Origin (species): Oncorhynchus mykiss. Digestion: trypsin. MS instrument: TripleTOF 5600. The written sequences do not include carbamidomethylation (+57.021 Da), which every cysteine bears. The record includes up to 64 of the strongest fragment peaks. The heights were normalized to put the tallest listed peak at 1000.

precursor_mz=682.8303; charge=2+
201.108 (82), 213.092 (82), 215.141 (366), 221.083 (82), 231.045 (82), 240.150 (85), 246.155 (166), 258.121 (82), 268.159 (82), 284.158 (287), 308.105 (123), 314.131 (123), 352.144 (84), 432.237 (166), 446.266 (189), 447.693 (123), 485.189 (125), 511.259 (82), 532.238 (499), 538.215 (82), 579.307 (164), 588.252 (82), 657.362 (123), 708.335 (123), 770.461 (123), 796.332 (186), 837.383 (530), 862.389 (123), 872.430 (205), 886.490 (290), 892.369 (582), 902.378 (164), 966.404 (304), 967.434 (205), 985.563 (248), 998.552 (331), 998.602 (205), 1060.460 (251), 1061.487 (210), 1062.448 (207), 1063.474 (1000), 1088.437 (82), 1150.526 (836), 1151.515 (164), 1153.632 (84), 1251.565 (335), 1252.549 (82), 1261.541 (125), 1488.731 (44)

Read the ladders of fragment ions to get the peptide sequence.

The neutral mass is 1363.646 Da for the 2+ precursor at m/z 682.8303.

y ladder, starting at 19.018 for water plus a proton, read from the C-terminus:
y2 246.155: +227.137 = perhaps A + R, or L/I + N, or Q + V (order unknown)
y3 432.237: +186.082 = W
y4 579.307: +147.070 = F
y5 708.335: +129.028 = E
y6 837.383: +129.048 = E
y8 1063.474: +226.091 = perhaps E + P (order unknown)
y9 1150.526: +87.052 = S
y10 1251.565: +101.039 = T
Spacing between the final y ion and MH+: 113.09 = L/I

Partial sequence: LTS[gap 226.091]EEFW[gap 227.137]. L is written for L/I.

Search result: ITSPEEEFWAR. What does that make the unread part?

226.091 = PE (calculated 226.095)
227.137 = AR (calculated 227.138)
Calculated mass 1363.641 Da; observed 1363.646 Da.

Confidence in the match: secure, 99%
Marked peaks: 1063.474 [y(8)], 1150.526 [y(9)], 837.383 [y(6)], 532.238 [y(8)^2], 215.141 [b(2)], 1251.565 [y(10)], 284.158 [b(3)-H2O], 246.155 [y(2)], 432.237 [y(3)], 579.307 [y(4)], 485.189 [int. PEEE], 708.335 [y(5)], 258.121 [int. WA]